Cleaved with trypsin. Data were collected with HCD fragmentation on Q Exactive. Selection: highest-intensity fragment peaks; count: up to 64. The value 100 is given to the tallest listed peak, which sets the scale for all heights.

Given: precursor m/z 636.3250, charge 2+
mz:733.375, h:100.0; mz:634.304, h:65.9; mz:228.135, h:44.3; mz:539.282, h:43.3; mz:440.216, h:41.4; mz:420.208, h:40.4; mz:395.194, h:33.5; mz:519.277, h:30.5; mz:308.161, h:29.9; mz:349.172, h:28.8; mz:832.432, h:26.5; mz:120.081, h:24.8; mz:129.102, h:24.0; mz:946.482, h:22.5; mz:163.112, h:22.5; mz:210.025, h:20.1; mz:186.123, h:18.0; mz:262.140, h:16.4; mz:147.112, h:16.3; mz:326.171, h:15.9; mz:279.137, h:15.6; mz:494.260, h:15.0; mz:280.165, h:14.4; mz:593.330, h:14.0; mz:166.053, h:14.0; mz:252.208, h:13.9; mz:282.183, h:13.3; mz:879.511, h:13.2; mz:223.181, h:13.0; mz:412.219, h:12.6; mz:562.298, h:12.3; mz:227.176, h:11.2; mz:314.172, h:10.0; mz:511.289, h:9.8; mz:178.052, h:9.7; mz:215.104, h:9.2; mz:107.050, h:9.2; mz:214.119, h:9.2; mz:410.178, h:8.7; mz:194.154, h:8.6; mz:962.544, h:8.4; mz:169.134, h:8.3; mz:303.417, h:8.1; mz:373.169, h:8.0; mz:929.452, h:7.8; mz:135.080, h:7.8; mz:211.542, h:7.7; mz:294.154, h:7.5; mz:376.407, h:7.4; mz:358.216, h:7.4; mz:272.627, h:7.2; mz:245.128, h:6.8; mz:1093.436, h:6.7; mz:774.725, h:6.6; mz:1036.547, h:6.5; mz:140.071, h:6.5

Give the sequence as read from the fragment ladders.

A neutral mass of 1270.635 Da follows from the precursor at m/z 636.3250 with charge 2+.

Take water plus a proton (19.018) as the start and read the y series from the C-terminus:
y1 147.112: +128.094 = K
y2 262.140: +115.028 = D
y3 349.172: +87.032 = S
y4 420.208: +71.036 = A
y5 519.277: +99.069 = V
y6 634.304: +115.027 = D
y7 733.375: +99.071 = V
y8 832.432: +99.057 = V
y9 946.482: +114.050 = N
Intact peptide (MH+) less the final y ion: 325.16 = a stretch of undetermined residues

The b ions, taken from the N-terminus, build up from a proton (1.007):
b? 326.171: +325.164 = a stretch of undetermined residues
b? 440.216: +114.045 = N
b? 539.282: +99.066 = V

So far the sequence reads [gap 325.164]NVVDVASDK, with masses in place of the unread parts.

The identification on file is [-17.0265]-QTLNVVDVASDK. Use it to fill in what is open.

The gap of 325.164 is [-17.0265]-QTL, calculated 325.164.
The whole peptide comes to 1270.640 Da, against 1270.635 measured.

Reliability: 0.99
Explained peaks:
129.102 y1-H2O
147.112 y1
186.123 int. NV-CO
214.119 int. NV
215.104 int. VD
228.135 int. LN
262.140 y2
308.161 b3-H2O
314.172 int. VVD
326.171 b3
349.172 y3
373.169 int. DVAS
412.219 a4
420.208 y4
440.216 b4
511.289 a5
519.277 y5
539.282 b5
634.304 y6
733.375 y7
832.432 y8
929.452 y9-NH3
946.482 y9